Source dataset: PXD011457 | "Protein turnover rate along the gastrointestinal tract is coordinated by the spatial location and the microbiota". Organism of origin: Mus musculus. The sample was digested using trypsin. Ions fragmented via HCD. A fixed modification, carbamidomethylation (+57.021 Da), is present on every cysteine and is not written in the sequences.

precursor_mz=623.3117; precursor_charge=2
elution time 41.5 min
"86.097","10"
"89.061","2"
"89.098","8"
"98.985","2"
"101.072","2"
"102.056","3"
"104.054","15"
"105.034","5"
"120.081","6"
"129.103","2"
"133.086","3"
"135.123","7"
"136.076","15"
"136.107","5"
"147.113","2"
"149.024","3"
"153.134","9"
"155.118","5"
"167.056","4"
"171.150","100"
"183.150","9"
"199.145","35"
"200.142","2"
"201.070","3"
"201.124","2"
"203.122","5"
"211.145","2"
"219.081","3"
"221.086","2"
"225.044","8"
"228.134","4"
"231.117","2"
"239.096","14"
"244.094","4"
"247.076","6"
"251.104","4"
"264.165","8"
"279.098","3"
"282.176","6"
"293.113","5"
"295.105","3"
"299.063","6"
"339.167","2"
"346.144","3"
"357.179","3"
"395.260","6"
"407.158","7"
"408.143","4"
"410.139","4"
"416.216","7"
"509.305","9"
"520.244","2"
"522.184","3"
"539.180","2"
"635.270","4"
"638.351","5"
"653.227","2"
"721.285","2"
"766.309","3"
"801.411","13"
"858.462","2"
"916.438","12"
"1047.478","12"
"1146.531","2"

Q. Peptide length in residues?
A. A total of 10 residues.

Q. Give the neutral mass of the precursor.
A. M = (m/z − 1.00728) × 2 = 1244.609 Da.

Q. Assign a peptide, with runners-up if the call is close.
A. VVMDYENLEK(+6) - very strong

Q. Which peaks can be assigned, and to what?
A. 86.10 imm L/I, 102.06 imm E, 104.05 imm M, 135.12 y1-18, 136.08 imm Y, 136.11 y1-17, 153.13 y1, 171.15 a2, 199.15 b2, 200.14 internal NL-28, 203.12 internal VM-28, 219.08 internal MD-28, 228.13 internal NL, 231.12 internal VM, 244.09 internal EN, 247.08 internal MD, 251.10 internal DY-28, 264.17 y2-18, 279.10 internal DY, 282.18 y2, 293.11 internal YE, 339.17 internal ENL-18, 346.14 internal VMD, 357.18 internal ENL, 395.26 y3, 407.16 internal YEN, 408.14 internal DYE, 410.14 internal MDY, 509.31 y4, 520.24 internal YENL, 522.18 internal DYEN, 539.18 internal MDYE, 638.35 y5, 801.41 y6, 916.44 y7, 1047.48 y8